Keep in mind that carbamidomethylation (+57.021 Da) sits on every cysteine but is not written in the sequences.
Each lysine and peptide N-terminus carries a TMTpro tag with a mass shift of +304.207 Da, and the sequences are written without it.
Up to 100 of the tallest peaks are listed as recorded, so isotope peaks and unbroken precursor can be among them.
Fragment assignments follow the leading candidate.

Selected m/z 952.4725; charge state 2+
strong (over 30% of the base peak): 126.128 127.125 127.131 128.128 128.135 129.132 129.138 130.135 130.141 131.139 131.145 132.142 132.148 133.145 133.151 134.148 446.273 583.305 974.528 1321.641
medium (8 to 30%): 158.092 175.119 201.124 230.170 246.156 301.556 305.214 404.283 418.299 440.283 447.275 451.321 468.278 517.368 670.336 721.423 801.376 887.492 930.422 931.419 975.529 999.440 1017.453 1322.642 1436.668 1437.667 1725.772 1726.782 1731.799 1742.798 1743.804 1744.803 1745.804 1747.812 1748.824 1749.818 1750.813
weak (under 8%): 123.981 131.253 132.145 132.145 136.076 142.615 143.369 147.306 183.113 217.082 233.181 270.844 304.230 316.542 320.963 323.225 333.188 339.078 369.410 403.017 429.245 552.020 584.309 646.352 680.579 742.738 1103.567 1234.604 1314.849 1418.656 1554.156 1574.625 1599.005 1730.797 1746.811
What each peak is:
| m/z | ion |
|---|---|
| 175.12 | y1 +R |
| 246.16 | y2 +A |
| 333.19 | y3 +S |
| 446.27 | y4 +L |
| 646.35 | y6 +AE |
| 887.49 | y8 +IQ |
| 974.53 | y9 +S |
| 1103.57 | y10 +E |
| 1234.60 | y11 +M |
| 1321.64 | y12 +S |
| 1436.67 | y13 +D |
| 468.28 | b1 +Y |
| 583.31 | b2 +D |
| 670.34 | b3 +S |
| 801.38 | b4 +M |
| 930.42 | b5 +E |
| 1017.45 | b6 +S |
| 158.09 | y1-NH3 |
| 429.25 | y4-NH3 |
| 1418.66 | y13-H2O |
| 999.44 | b6-H2O |
| 440.28 | a1 |
| 183.11 | int(SI-H2O) |
| 201.12 | int(SI) |
| 217.08 | int(ES) |
| 136.08 | imm Y |
| 305.21 | cleaved tag |
| 126.13 | tag reporter |
| 127.13 | tag reporter |
| 127.13 | tag reporter |
| 128.13 | tag reporter |
| 128.14 | tag reporter |
| 129.13 | tag reporter |
| 129.14 | tag reporter |
| 130.14 | tag reporter |
| 130.14 | tag reporter |
| 131.14 | tag reporter |
| 131.15 | tag reporter |
| 132.14 | tag reporter |
| 132.15 | tag reporter |
| 132.15 | tag reporter |
| 132.15 | tag reporter |
| 133.15 | tag reporter |
| 133.15 | tag reporter |
| 134.15 | tag reporter |
| 447.28 | y4+i |
| 584.31 | b2+i |
| 931.42 | b5+i |
| 975.53 | y9+i |
| 1322.64 | y12+i |
| 1437.67 | y13+i |
Top candidate: YDSMESIQAELSAR 99%
Theoretical neutral mass: 1902.9318 Da
Error: -0.7 ppm
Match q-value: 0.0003
Protein: eEF1A lysine and N-terminal methyltransferase (Mettl13, A0A8I5ZV13)
Position in protein: 345-358
Species: Rattus norvegicus

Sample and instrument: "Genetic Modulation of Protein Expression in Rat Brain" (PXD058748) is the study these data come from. Sample origin: Rattus norvegicus. Recorded for this sample: material: whole brain. enzyme=trypsin. Which instrument and fragmentation? Orbitrap Fusion and HCD.